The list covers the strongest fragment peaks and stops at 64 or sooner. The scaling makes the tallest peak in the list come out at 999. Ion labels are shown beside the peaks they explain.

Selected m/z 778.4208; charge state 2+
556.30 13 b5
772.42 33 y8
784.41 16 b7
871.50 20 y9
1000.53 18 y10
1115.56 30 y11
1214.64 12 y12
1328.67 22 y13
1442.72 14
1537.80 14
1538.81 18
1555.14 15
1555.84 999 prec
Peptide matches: {"KVNVDEVGGEALGRL": 0.90}
Chemical formula: C66H114N20O23
Precursor error: -6.1 ppm
Intensity explained: 95%
Bonds covered: 6 of 14
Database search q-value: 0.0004
From protein: Hemoglobin subunit beta (HBB, P68871)
Position in protein: 18-32
Observed mass: 1554.827 Da
Order not shown by the fragments: K1-V2, G8-L15

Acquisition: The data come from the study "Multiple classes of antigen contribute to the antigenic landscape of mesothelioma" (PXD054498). This one is from Homo sapiens. Enzyme field: none; sample not digested. The mass spectrometer was Bruker Daltonics timsTOF series.